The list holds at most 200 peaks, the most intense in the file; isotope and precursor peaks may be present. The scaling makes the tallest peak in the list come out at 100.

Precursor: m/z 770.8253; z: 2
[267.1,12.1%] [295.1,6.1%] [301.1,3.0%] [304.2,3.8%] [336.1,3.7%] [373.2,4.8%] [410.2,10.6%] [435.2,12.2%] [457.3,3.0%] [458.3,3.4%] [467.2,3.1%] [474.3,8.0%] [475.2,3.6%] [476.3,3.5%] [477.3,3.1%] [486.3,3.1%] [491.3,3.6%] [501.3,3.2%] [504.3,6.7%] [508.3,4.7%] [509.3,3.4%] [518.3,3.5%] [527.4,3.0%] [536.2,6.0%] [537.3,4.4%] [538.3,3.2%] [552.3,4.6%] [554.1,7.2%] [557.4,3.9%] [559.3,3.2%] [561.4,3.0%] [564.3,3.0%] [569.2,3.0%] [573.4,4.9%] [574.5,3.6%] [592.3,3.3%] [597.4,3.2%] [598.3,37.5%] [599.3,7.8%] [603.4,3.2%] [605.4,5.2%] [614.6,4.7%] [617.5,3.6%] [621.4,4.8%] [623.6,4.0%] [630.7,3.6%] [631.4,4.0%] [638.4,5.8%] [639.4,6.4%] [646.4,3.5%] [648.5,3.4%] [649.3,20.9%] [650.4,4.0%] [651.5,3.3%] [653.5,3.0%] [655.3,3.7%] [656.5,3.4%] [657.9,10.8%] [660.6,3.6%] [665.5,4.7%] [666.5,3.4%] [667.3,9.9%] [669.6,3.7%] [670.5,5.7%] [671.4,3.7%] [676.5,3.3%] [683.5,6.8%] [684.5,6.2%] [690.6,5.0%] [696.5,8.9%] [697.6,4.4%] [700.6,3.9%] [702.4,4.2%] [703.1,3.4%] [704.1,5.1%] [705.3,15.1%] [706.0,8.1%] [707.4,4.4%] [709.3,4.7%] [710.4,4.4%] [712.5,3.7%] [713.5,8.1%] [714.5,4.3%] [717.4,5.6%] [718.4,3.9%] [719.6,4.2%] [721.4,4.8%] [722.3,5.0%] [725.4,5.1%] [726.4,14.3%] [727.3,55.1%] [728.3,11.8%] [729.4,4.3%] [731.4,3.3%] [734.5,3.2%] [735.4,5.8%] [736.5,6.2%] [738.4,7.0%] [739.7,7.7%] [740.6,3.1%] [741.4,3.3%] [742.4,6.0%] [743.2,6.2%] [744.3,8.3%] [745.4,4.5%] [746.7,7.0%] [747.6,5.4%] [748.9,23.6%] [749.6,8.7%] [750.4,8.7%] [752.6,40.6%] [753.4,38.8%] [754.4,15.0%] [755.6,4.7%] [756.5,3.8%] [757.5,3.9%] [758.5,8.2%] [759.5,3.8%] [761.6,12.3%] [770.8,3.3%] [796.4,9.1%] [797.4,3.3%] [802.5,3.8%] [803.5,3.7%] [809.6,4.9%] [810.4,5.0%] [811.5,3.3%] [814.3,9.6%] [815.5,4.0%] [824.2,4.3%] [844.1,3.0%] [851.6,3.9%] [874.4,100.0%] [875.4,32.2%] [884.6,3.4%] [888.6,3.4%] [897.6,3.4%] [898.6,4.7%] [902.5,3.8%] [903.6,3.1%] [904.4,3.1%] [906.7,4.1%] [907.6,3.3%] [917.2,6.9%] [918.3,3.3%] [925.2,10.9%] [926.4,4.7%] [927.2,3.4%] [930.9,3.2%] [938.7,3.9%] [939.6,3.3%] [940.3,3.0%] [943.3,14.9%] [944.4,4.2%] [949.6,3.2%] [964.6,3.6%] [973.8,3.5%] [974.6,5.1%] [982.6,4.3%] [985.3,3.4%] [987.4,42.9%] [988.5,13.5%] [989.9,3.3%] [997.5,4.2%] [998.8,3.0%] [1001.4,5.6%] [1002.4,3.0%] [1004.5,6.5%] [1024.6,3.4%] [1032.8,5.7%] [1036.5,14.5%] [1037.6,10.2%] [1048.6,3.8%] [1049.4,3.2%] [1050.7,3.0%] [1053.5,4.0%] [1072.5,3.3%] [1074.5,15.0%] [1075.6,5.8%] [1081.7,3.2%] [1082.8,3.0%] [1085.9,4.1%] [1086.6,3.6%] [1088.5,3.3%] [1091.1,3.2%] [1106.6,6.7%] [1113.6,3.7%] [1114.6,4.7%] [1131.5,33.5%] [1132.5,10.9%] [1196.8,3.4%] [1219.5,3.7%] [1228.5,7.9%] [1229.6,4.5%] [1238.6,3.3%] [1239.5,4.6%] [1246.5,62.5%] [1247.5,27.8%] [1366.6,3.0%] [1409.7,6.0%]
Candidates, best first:
1. MYDGSLFEYMER (0.99)
Modified residues: none | Chemical formula: C68H97N15O22S2 | Theoretical neutral mass: 1539.6374 Da | Precursor mass error: -0.9 ppm | Intensity explained: 42% | Backbone bonds with an ion: 11 of 11 | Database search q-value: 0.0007 | Order not shown by the fragments: none
Peak labels: 267.1 is a2, 295.1 is b2, 304.2 is y2, 410.2 is b3, 435.2 is y3, 467.2 is b4, 554.1 is b5, 598.3 is y4, 599.3 is y4 iso1, 649.3 is b6-H2O, 650.4 is b6-H2O iso1, 667.3 is b6, 705.3 is y11 2+, 709.3 is y5-H2O, 727.3 is y5, 728.3 is y5 iso1, 761.6 is prec-H2O 2+, 814.3 is b7, 815.5 is b7 iso1, 874.4 is y6, 875.4 is y6 iso1, 943.3 is b8, 944.4 is b8 iso1, 987.4 is y7, 988.5 is y7 iso1, 1074.5 is y8, 1075.6 is y8 iso1, 1131.5 is y9, 1132.5 is y9 iso1, 1219.5 is b10-H2O, 1228.5 is y10-H2O, 1246.5 is y10, 1247.5 is y10 iso1, 1366.6 is b11

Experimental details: Peptides were produced with trypsin as the protease. Fragmentation was carried out by CID, with LTQ Orbitrap Velos as the instrument. Low-resolution MS/MS; allow 0.5 m/z on fragment masses.